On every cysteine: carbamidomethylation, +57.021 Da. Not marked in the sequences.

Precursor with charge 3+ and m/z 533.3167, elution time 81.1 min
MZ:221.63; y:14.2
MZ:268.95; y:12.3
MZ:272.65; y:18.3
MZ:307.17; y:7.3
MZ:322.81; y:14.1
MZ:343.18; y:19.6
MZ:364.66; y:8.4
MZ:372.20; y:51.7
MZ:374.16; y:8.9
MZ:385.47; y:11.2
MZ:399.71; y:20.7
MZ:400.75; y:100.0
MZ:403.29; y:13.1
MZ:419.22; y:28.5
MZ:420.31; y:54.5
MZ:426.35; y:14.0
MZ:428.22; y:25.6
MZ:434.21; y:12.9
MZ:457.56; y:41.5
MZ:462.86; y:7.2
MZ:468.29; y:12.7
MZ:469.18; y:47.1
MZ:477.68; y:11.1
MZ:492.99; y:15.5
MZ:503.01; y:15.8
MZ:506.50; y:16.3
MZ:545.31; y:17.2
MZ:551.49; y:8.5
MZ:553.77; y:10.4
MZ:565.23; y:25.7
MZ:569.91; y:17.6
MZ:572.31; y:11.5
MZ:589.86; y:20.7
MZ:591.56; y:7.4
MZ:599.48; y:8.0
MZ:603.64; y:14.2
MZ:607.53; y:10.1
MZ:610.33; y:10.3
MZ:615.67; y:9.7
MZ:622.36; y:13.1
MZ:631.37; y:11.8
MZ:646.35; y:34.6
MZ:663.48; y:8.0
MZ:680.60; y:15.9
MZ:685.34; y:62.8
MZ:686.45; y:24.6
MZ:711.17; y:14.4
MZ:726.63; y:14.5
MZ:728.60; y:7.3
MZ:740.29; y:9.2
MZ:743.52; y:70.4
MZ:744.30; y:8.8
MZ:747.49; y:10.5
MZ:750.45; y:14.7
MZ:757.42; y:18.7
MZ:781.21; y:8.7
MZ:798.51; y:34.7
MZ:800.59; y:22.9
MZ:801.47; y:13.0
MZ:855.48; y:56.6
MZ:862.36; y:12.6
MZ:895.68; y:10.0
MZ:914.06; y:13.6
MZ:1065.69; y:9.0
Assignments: 307.17 = y2 | 343.18 = b7(2+) | 372.20 = y6(2+) | 399.71 = b8(2+) | 400.75 = y7(2+) | 420.31 = y3 | 428.22 = b4 or b9(2+) | 457.56 = y8(2+) | 572.31 = b6 | 589.86 = b12(2+) | 646.35 = y5 | 685.34 = b7 | 686.45 = b7 iso1 | 726.63 = b14(2+) or y14-18(2+) | 743.52 = y6 | 798.51 = b8 | 800.59 = y7 | 801.47 = y7 iso1 | 855.48 = b9 | 1065.69 = b11
Best match: KDIASGLIGPLIICK
P(correct): 99%
Other possibilities: nothing close
Mods: only the fixed ones
Molecular formula: C72H128N18O20S
Calculated monoisotopic mass: 1596.9273 Da
Precursor mass error: +0.6 ppm
Intensity explained: 54%
Cleavages seen: 8 of 14
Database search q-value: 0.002
Protein match: Ceruloplasmin (CP, P00450)
Protein positions: 187-201
Taxon: Homo sapiens
Precursor neutral mass: 1596.928 Da

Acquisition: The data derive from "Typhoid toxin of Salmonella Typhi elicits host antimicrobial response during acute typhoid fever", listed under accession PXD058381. Sample: Homo sapiens. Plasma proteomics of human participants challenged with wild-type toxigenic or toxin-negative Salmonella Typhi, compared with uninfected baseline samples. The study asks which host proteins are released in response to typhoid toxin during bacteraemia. Sample details: material: blood plasma, immunodepleted of 14 abundant proteins. The digest was prepared with trypsin. For these measurements the instrument was LTQ Orbitrap Elite and fragmentation was done by CID. Low-resolution MS/MS; allow 0.5 m/z on fragment masses.